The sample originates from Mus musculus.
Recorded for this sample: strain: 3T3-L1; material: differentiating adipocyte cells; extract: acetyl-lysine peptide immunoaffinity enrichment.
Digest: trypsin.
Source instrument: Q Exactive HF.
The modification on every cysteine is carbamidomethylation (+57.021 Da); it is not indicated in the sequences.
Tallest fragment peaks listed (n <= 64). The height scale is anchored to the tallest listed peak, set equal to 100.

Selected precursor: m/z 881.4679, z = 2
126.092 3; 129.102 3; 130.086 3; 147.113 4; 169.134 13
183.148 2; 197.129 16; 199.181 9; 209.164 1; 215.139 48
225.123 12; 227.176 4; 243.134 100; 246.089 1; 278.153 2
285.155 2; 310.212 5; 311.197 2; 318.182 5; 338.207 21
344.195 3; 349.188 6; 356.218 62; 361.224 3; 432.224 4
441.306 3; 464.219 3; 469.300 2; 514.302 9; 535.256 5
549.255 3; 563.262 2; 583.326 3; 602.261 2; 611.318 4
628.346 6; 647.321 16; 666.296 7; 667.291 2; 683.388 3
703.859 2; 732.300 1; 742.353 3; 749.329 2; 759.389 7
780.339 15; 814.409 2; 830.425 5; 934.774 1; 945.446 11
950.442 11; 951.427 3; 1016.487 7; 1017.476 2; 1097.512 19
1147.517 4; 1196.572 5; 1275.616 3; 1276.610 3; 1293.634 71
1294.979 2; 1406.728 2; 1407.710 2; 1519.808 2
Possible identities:
* EILIPVFK(ac)NMADAMK (99%)
Modifications: acetylation on K8 | Molecular formula: C80H132N18O22S2 | Theoretical neutral mass: 1760.9205 Da | Error: +0.4 ppm | Bond coverage: 13 of 14 | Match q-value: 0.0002 | Protein match: ATP-citrate synthase (Acly, Q91V92) | Position in protein: 537-551 | Taxon: Mus musculus | Residues whose order the peaks leave open: E1-I2
Ion assignments:
m/z 126.09: immonium K(ac)-17
m/z 129.10: y1-18
m/z 130.09: y1-17
m/z 147.11: y1
m/z 169.13: int(PV-28)
m/z 197.13: int(PV)
m/z 199.18: int(IL-28)
m/z 215.14: a2
m/z 225.12: b2-18
m/z 227.18: int(IL)
m/z 243.13: b2
m/z 246.09: int(NM)
m/z 278.15: y2
m/z 285.16: int(K(ac)N)
m/z 310.21: int(IPV)
m/z 318.18: int(FK(ac))
m/z 338.21: b3-18
m/z 344.20: int(PVF)
m/z 349.19: y3
m/z 356.22: b3
m/z 432.22: int(FK(ac)N)
m/z 441.31: a4
m/z 464.22: y4
m/z 469.30: b4
m/z 514.30: int(PVFK(ac))
m/z 535.26: y5
m/z 549.26: y9^2
m/z 563.26: int(FK(ac)NM)
m/z 628.35: int(PVFK(ac)N)
m/z 647.32: y11^2
m/z 666.30: y6
m/z 703.86: y12^2
m/z 759.39: int(PVFK(ac)NM)
m/z 780.34: y7
m/z 950.44: y8
m/z 1097.51: y9
m/z 1196.57: y10
m/z 1275.62: y11-18
m/z 1276.61: y11-17
m/z 1293.63: y11
m/z 1406.73: y12
m/z 1519.81: y13